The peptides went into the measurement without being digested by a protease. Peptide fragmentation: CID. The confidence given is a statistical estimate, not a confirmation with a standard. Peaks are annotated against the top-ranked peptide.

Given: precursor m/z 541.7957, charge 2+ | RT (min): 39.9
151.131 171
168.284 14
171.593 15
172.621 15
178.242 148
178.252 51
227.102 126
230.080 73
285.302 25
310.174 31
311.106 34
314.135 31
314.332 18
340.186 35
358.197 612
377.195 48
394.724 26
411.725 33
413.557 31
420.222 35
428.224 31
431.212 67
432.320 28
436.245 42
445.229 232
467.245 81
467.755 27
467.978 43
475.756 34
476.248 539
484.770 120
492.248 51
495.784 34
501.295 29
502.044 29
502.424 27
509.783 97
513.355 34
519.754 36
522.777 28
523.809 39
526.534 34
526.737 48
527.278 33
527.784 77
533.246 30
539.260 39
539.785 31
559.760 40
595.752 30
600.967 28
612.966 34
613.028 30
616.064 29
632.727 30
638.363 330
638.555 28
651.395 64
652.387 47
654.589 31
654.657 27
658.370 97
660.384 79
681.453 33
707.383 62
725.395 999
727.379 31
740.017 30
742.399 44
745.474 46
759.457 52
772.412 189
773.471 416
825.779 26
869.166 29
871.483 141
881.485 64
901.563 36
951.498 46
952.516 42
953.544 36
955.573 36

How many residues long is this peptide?
It has 10 residues.

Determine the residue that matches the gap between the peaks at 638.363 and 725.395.
Spacing 87.032 -> serine (S), residue mass 87.032.

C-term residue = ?
L/I, leucine or isoleucine.

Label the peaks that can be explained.
358.197 = y3, 445.229 = y4, 742.399 = y7, 428.224 = b4, 638.363 = b6, 725.395 = b7, 411.725 = b8^2+, 951.498 = b9, 476.248 = b9^2+, 340.186 = y3-H2O, 707.383 = b7-H2O, 467.245 = b9-H2O^2+, 227.102 = internal PE, 314.135 = internal SPE

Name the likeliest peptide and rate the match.
SPRSPISPEL [0.99]

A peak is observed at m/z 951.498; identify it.
Peak m/z 951.498 -> b9: the first 9 residues (SPRSPISPE), charge 1+.

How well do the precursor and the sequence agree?
The error is +0.1 ppm, given a calculated m/z of 541.7957.

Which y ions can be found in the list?
y3, y4 and y7.

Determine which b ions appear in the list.
b4, b6, b7, b8 and b9.